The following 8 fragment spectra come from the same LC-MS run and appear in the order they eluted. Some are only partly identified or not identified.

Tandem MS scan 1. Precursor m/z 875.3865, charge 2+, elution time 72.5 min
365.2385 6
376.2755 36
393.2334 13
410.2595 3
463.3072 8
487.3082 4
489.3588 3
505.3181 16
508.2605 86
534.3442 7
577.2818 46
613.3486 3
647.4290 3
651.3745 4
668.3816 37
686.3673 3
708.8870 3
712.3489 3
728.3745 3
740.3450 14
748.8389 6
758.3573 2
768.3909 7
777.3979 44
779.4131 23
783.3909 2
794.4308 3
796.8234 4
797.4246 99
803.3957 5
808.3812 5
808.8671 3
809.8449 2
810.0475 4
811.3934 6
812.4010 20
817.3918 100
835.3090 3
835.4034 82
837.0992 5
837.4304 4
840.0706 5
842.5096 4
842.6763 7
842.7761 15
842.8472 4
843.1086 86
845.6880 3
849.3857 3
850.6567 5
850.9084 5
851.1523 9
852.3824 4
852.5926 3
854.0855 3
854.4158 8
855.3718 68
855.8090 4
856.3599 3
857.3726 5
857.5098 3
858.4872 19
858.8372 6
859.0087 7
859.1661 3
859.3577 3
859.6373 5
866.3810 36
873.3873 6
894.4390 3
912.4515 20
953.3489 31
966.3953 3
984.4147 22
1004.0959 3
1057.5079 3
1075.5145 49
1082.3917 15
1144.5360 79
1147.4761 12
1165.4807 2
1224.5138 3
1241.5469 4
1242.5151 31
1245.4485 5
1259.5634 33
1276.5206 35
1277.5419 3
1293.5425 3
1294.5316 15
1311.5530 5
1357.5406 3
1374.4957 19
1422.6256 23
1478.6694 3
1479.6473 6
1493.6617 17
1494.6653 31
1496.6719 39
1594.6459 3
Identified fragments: 376.2755 y1 +K[TMT6plex]; 505.3181 y2 +E; 668.3816 y3 +Y; 797.4246 y4 +E; 912.4515 y5 +D; 1075.5145 y6 +Y; 1242.5151 y7 +S[Phospho]; 1357.5406 y8 +D; 393.2334 b1 +[TMT6plex]-Y; 508.2605 b2 +D; 953.3489 b5 +S[Phospho]YD; 1082.3917 b6 +E; 1245.4485 b7 +Y; 1374.4957 b8 +E; 487.3082 y2-H2O; 779.4131 y4-H2O; 894.4390 y5-H2O; 1057.5079 y6-H2O; 1144.5360 y7-H3PO4; 1259.5634 y8-H3PO4; 577.2818 b3-H3PO4; 740.3450 b4-H3PO4; 855.3718 b5-H3PO4; 984.4147 b6-H3PO4; 1147.4761 b7-H3PO4; 1276.5206 b8-H3PO4; 365.2385 a1; 866.3810 prec-H2O 2+
Match: [TMT6plex]-YDS[Phospho]YDEYEK[TMT6plex], very high, 99%
Elemental formula: C70[13C]8H111N12[15N]2O29P | Precursor mass error: -0.2 ppm | Backbone bonds with an ion: 8 of 8 | Measured neutral mass: 1748.758 Da

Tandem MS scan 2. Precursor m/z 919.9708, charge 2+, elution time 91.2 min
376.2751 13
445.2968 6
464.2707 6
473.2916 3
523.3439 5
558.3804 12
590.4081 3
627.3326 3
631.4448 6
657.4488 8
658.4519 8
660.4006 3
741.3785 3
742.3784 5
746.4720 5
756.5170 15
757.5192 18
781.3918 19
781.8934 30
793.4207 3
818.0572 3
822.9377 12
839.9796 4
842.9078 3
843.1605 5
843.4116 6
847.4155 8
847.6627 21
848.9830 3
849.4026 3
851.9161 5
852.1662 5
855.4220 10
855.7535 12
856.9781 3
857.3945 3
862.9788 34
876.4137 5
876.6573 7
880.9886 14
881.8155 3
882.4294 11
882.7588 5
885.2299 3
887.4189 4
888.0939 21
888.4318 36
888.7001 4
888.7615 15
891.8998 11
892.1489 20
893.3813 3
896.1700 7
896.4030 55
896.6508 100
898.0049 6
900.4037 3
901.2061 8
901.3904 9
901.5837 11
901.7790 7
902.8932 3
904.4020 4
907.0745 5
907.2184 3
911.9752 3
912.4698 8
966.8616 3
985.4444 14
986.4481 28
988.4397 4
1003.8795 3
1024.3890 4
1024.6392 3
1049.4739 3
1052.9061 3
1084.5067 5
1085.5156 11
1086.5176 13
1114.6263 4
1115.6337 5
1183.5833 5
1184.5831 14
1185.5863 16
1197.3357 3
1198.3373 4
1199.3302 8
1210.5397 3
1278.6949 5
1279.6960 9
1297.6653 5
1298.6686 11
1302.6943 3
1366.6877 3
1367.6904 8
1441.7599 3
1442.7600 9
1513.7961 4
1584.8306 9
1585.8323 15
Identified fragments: 376.2751 y1 +K[TMT6plex]; 464.2707 b2 +[TMT6plex]-AY; 627.3326 b3 +Y; 741.3785 b4 +N; 985.4444 b6 +ED; 1084.5067 b7 +V; 1183.5833 b8 +V; 445.2968 y2-H3PO4; 558.3804 y3-H3PO4; 657.4488 y4-H3PO4; 756.5170 y5-H3PO4; 1114.6263 y8-H3PO4; 1115.6337 y8-H3PO4 M+1
Match: [TMT6plex]-AYYNEDVVLS[Phospho]K[TMT6plex], high, 90%
Elemental formula: C75[13C]8H130N15[15N]2O27P | Precursor mass error: +0.1 ppm | Backbone bonds with an ion: 7 of 10 | Measured neutral mass: 1837.927 Da

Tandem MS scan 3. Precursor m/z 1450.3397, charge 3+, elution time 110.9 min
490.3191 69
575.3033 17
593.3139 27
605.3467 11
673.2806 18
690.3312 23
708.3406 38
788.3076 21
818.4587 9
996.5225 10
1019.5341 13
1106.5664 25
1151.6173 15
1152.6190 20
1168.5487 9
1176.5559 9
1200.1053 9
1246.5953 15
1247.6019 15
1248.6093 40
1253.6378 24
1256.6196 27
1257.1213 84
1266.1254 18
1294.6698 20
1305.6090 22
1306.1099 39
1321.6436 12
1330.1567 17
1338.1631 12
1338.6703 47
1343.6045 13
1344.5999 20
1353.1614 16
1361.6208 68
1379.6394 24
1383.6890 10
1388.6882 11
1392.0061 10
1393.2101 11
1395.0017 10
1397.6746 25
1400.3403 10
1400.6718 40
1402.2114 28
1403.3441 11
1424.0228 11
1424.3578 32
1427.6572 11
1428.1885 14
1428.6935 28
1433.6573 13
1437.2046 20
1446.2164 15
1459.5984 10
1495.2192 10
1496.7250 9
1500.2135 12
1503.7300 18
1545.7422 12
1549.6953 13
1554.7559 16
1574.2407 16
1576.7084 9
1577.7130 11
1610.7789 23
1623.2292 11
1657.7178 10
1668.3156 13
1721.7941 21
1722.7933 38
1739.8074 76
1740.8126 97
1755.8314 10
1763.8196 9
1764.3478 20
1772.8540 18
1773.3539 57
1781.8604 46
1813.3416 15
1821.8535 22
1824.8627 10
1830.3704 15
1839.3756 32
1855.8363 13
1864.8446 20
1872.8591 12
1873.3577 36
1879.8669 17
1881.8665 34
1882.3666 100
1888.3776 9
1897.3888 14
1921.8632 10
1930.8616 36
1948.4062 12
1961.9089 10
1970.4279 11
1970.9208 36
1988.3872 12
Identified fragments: 490.3191 y2 +NK[TMT6plex]; 605.3467 y3 +D; 818.4587 y5 +NV; 1019.5341 y7 +SN; 1106.5664 y8 +S; 1253.6378 y9 +F; 1496.7250 y11 +NE; 1739.8074 y13 +EN; 1176.5559 y18 2+; 1338.1631 y21 2+ +PLI; 1388.6882 y22 2+ +T; 673.2806 b3 +[TMT6plex]-T[Phospho]FD; 788.3076 b4 +D; 1459.5984 b10; 1305.6090 b20 2+; 1721.7941 y13-H2O; 1722.7933 y13-NH3; 1437.2046 y23-NH3 2+; 1772.8540 y29-NH3 2+; 1830.3704 y30-NH3 2+; 575.3033 b3-H3PO4; 690.3312 b4-H3PO4; 1246.5953 b9-H3PO4; 1361.6208 b10-H3PO4; 1576.7084 b12-H3PO4; 1256.6196 b20-H3PO4 2+; 1247.6019 b9-H3PO4 M+1; 1306.1099 b20 2+ M+1; 1577.7130 b12-H3PO4 M+1; 1740.8126 y13 M+1; 1773.3539 y29-NH3 2+ M+1
Match: [TMT6plex]-T[Phospho]FDDNNNLTDNTPLINRLNDENNEFSSNNVDNK[TMT6plex], very high, 99%
Elemental formula: C172[13C]8H281N50[15N]2O71P | Precursor mass error: +1.1 ppm | Backbone bonds with an ion: 14 of 32 | Measured neutral mass: 4347.997 Da

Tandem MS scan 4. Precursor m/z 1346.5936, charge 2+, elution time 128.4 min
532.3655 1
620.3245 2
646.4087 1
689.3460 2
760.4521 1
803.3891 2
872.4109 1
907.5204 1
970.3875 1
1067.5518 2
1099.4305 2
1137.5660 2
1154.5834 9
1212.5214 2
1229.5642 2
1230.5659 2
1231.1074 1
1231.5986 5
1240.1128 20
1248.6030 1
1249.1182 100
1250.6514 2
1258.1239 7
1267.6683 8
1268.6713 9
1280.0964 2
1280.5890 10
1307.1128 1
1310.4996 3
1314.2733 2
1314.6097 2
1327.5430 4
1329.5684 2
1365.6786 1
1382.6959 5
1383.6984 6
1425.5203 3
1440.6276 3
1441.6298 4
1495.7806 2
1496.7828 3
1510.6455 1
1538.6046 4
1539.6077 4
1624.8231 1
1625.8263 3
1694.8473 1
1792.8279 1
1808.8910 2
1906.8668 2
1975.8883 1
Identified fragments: 532.3655 y3 +GVK[TMT6plex]; 646.4087 y4 +N; 760.4521 y5 +N; 907.5204 y6 +F; 1067.5518 y7 +C[Carbamidomethyl]; 1154.5834 y8 +S; 1267.6683 y9 +I; 1382.6959 y10 +D; 1495.7806 y11 +I; 1624.8231 y12 +E; 620.3245 b3 +[TMT6plex]-EFN; 1310.4996 b8; 1425.5203 b9 +D; 1538.6046 b10 +I; 1137.5660 y8-NH3; 1250.6514 y9-NH3; 1365.6786 y10-NH3; 689.3460 b4-H3PO4; 803.3891 b5-H3PO4; 970.3875 b6-H3PO4; 1099.4305 b7-H3PO4; 1212.5214 b8-H3PO4; 1327.5430 b9-H3PO4; 1440.6276 b10-H3PO4; 1268.6713 y9 M+1; 1383.6984 y10 M+1; 1441.6298 b10-H3PO4 M+1; 1496.7828 y11 M+1; 1539.6077 b10 M+1; 1625.8263 y12 M+1
Match: [TMT6plex]-EFNS[Phospho]NS[Phospho]EIDISC[Carbamidomethyl]FNNGVK[TMT6plex], very high, 99%
Elemental formula: C103[13C]8H174N26[15N]2O43P2S | Precursor mass error: +1.2 ppm | Backbone bonds with an ion: 11 of 17 | Measured neutral mass: 2691.173 Da

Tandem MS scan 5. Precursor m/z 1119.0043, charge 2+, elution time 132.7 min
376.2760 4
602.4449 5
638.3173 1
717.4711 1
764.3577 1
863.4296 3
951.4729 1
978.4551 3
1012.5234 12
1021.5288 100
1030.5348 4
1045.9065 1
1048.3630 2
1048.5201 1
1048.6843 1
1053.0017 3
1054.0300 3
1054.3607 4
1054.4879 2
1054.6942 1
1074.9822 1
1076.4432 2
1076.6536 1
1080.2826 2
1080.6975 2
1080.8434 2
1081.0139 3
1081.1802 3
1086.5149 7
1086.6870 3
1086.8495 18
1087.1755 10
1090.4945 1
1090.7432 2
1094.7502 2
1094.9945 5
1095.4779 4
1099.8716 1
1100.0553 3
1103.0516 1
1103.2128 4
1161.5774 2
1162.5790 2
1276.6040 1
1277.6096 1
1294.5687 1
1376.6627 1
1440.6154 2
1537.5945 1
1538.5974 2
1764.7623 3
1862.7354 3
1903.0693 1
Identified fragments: 376.2760 y1 +K[TMT6plex]; 602.4449 y3 +LI; 717.4711 y4 +D; 1161.5774 y7 +NYS[Phospho]; 1276.6040 y8 +D; 638.3173 b3 +[TMT6plex]-YMN; 1076.4432 b7; 764.3577 b5-H3PO4; 863.4296 b6-H3PO4; 978.4551 b7-H3PO4; 1537.5945 b11-H3PO4; 1162.5790 y7 M+1; 1277.6096 y8 M+1
Match: [TMT6plex]-YMNGS[Phospho]VDNYS[Phospho]DLIK[TMT6plex], moderate, 75%; alternatively [TMT6plex]-YMNGS[Phospho]VDNY[Phospho]SDLIK[TMT6plex], very low, 15%
The site of the modification is ambiguous.
Measured neutral mass: 2235.994 Da

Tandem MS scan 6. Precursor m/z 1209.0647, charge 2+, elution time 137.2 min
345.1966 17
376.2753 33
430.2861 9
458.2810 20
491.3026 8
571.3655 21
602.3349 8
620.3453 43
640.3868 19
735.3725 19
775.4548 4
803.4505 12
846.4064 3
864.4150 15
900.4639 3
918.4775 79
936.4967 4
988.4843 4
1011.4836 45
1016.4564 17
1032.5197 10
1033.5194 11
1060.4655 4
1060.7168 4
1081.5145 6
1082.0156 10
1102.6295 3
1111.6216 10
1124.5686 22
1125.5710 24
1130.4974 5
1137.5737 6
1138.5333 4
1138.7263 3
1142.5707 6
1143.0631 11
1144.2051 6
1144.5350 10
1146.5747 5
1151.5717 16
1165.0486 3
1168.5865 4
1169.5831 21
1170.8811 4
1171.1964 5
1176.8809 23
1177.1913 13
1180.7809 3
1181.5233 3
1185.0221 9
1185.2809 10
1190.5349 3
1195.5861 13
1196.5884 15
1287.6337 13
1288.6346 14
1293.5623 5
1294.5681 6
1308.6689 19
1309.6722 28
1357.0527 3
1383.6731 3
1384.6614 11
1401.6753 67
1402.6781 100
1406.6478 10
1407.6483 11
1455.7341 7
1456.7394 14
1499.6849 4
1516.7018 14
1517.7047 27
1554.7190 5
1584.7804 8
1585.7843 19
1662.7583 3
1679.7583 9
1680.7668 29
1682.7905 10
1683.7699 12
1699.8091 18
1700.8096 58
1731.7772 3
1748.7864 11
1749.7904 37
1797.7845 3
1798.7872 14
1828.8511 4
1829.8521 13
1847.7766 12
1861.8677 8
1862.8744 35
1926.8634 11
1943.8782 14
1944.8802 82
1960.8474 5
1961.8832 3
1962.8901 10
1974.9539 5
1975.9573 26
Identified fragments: 376.2753 y1 +K[TMT6plex]; 491.3026 y2 +D; 620.3453 y3 +E; 735.3725 y4 +D; 864.4150 y5 +E; 1011.4836 y6 +F; 1124.5686 y7 +I; 1287.6337 y8 +Y; 1401.6753 y9 +N; 1516.7018 y10 +D; 1679.7583 y11 +Y; 345.1966 b1 +[TMT6plex]-D; 458.2810 b2 +I; 571.3655 b3 +I; 1016.4564 b6 +S[Phospho]YD; 1130.4974 b7 +N; 1293.5623 b8 +Y; 1406.6478 b9 +I; 1797.7845 b12 +FED; 602.3349 y3-H2O; 846.4064 y5-H2O; 1383.6731 y9-H2O; 1499.6849 y10-NH3; 1748.7864 y12-H3PO4; 1861.8677 y13-H3PO4; 1974.9539 y14-H3PO4; 640.3868 b4-H3PO4; 803.4505 b5-H3PO4; 918.4775 b6-H3PO4; 1032.5197 b7-H3PO4; 1195.5861 b8-H3PO4; 1308.6689 b9-H3PO4; 1455.7341 b10-H3PO4; 1584.7804 b11-H3PO4; 1699.8091 b12-H3PO4; 1828.8511 b13-H3PO4; 1943.8782 b14-H3PO4; 430.2861 a2; 1033.5194 b7-H3PO4 M+1; 1125.5710 y7 M+1; 1196.5884 b8-H3PO4 M+1; 1288.6346 y8 M+1; 1294.5681 b8 M+1; 1309.6722 b9-H3PO4 M+1; 1402.6781 y9 M+1; 1407.6483 b9 M+1
Match: [TMT6plex]-DIIS[Phospho]YDNYIFEDEDK[TMT6plex], very high, 99%
Elemental formula: C100[13C]8H160N19[15N]2O39P | Precursor mass error: +0.8 ppm | Backbone bonds with an ion: 14 of 14 | Measured neutral mass: 2416.115 Da

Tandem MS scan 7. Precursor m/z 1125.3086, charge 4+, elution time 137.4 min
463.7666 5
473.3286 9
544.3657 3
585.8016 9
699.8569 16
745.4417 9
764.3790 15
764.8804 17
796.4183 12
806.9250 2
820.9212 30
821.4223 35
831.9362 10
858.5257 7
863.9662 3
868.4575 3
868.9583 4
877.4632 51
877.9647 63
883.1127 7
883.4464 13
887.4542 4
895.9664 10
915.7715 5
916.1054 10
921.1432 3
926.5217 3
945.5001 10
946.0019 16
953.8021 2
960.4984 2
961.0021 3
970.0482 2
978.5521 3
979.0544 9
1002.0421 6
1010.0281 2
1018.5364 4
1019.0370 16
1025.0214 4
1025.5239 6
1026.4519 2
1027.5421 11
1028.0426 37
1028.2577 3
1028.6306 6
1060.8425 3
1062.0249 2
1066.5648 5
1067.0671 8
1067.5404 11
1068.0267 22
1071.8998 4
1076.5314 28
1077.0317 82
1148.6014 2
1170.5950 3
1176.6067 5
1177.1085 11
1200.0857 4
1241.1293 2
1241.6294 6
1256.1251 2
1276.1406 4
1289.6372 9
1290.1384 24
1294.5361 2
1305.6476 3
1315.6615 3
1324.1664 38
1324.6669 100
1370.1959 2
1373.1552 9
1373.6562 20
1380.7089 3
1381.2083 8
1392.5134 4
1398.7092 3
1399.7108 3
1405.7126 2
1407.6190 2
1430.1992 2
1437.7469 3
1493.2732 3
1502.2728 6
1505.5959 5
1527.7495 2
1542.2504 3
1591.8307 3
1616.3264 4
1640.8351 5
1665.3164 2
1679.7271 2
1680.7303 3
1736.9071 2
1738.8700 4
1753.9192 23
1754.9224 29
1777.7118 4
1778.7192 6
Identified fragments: 1591.8307 y11; 796.4183 y11 2+; 831.9362 y12 2+ +A; 895.9664 y13 2+ +Q; 945.5001 y14 2+ +V; 1002.0421 y15 2+ +I; 1066.5648 y16 2+ +E; 1176.6067 y18 2+ +GY; 1241.1293 y19 2+ +E; 1373.1552 y21 2+ +PS[Phospho]; 915.7715 y21 3+; 926.5217 b6; 463.7666 b6 2+; 1170.5950 b8 +ED; 585.8016 b8 2+; 1398.7092 b10 +LD; 699.8569 b10 2+; 1527.7495 b11 +E; 764.3790 b11 2+; 1640.8351 b12 +L; 820.9212 b12 2+; 1753.9192 b13 +L; 877.4632 b13 2+; 887.4542 y13-NH3 2+; 1324.1664 y21-H3PO4 2+; 1542.2504 y24-NH3 2+; 1380.7089 b10-H2O; 1736.9071 b13-NH3; 868.4575 b13-H2O 2+; 868.9583 b13-NH3 2+; 960.4984 b15-H3PO4 2+; 1025.0214 b16-H3PO4 2+; 1256.1251 b20-H3PO4 2+; 764.8804 b11 2+ M+1; 821.4223 b12 2+ M+1; 877.9647 b13 2+ M+1; 916.1054 y21 3+ M+1; 946.0019 y14 2+ M+1; 961.0021 b15-H3PO4 2+ M+1; 1025.5239 b16-H3PO4 2+ M+1; 1067.0671 y16 2+ M+1; 1177.1085 y18 2+ M+1; 1241.6294 y19 2+ M+1; 1324.6669 y21-H3PO4 2+ M+1; 1373.6562 y21 2+ M+1; 1399.7108 b10 M+1; 1754.9224 b13 M+1
Match: [TMT6plex]-NRPLTDEDLDELLPS[Phospho]EGYEIVQAPEEYEAIRNNK[TMT6plex], high, 90%
Elemental formula: C187[13C]8H308N47[15N]2O70P | Precursor mass error: +1.3 ppm | Backbone bonds with an ion: 14 of 33 | Measured neutral mass: 4497.205 Da

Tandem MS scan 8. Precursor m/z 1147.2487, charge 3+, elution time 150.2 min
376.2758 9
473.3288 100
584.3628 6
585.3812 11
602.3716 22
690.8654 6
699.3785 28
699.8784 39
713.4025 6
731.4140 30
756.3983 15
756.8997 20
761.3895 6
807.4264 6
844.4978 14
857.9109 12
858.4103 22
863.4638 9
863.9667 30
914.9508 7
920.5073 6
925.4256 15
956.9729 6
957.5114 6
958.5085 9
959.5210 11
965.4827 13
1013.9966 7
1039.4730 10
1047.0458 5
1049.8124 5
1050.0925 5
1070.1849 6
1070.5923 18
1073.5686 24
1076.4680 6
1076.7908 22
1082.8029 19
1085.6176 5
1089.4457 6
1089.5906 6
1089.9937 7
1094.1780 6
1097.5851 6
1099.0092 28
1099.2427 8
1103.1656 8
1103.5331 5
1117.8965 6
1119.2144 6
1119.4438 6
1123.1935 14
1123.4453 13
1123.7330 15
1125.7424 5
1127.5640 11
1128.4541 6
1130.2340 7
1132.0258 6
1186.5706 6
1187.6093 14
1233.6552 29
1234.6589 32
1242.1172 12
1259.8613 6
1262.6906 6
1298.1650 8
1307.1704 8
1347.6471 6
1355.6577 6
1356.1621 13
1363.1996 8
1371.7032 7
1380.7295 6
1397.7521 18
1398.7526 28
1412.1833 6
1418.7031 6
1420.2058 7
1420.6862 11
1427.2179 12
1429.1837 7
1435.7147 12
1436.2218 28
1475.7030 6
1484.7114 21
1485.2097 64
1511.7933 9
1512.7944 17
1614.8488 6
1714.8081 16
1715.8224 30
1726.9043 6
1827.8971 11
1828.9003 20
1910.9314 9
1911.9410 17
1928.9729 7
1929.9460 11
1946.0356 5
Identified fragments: 376.2758 y1 +K[TMT6plex]; 473.3288 y2 +P; 602.3716 y3 +E; 731.4140 y4 +E; 844.4978 y5 +I; 959.5210 y6 +D; 1073.5686 y7 +N; 1187.6093 y8 +N; 1397.7521 y10 +PL; 699.3785 y10 2+; 1511.7933 y11 +N; 756.3983 y11 2+; 863.4638 y13 2+ +LT; 1242.1172 y19 2+; 1484.7114 y23 2+; 585.3812 b3 +[TMT6plex]-EII; 957.5114 b6 +DQE; 1070.5923 b7 +L; 1233.6552 b8 +Y; 1714.8081 b12; 1827.8971 b13 +L; 584.3628 y3-H2O; 713.4025 y4-H2O; 1380.7295 y10-NH3; 690.8654 y10-NH3 2+; 1910.9314 b14-H2O; 699.8784 y10 2+ M+1; 756.8997 y11 2+ M+1; 1234.6589 b8 M+1; 1398.7526 y10 M+1; 1485.2097 y23 2+ M+1; 1715.8224 b12 M+1; 1828.9003 b13 M+1; 1911.9410 b14-H2O M+1
Match: [TMT6plex]-EIIDQELYSS[Phospho]NLLTNPLNNDIEEPK[TMT6plex], low, 50%; alternatively [TMT6plex]-EIIDQELYS[Phospho]SNLLTNPLNNDIEEPK[TMT6plex], low, 40%; alternatively [TMT6plex]-EIIDQELY[Phospho]SSNLLTNPLNNDIEEPK[TMT6plex], very low, 10%
The site of the modification is ambiguous.
Measured neutral mass: 3438.724 Da

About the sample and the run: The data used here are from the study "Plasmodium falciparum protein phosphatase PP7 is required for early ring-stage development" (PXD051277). Organism of origin: Plasmodium falciparum 3D7. Experimental condition: strain: 3D7 DiCre PP7-HA:loxP; material: schizonts (saponin-lysed parasite pellet); medium: RPMI 1640 with Albumax II in human erythrocytes; extract: SMOAC phosphopeptide enrichment, basic reversed-phase fractionation; tmt channels: vehicle (DMSO) vs rapamycin-induced PP7 disruption, 5 each; fraction: fraction 4. Peptides were produced with trypsin as the protease. Mass spectrometer: Orbitrap Eclipse. Fragmentation method: CID.